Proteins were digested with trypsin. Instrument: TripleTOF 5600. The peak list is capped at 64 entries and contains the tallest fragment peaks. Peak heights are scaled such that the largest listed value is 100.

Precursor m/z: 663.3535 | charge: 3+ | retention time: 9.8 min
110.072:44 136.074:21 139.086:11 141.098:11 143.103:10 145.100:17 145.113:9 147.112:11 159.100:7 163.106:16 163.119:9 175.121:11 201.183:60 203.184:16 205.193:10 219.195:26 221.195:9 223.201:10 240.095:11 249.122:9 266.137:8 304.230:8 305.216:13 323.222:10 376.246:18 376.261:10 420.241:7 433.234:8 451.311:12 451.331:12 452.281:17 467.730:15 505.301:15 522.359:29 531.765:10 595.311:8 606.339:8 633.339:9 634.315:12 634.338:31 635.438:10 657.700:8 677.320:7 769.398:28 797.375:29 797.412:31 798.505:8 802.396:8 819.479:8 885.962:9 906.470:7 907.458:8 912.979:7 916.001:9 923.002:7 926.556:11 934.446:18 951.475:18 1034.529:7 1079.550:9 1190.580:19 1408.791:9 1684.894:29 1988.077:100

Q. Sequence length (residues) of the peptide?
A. Residue count: 11.

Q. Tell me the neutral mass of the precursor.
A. 1987.039 Da [(m/z − 1.00728) × 3].

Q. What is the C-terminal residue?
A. That is lysine (K).

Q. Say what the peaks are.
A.
y1 +K[iTRAQ8plex]	451.311
y2 +A	522.359
y3 +L	635.438
y4 +Y	798.505
y5 +Q	926.556
b1 +[iTRAQ8plex]-A	376.246
b2 +E	505.301
b3 +E	634.338
b4 +Y	797.412
b5 +H	934.446
b5^2	467.730
b6^2 +Q	531.765
b7 +Q	1190.580
b8^2 +Y	677.320
b10^2 +LA	769.398
a3	606.339
a5	906.470
p	1988.077
immonium H	110.072
immonium Y	136.074
intact tag	305.216

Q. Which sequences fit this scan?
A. [iTRAQ8plex]-AEEYHQQYLAK[iTRAQ8plex] - 0.99

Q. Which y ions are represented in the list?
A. y1, y2, y3, y4 and y5.

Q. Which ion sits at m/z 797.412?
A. The peak at m/z 797.412 is assigned to b4, which represents the first 4 residues (AEEY), charge 1+.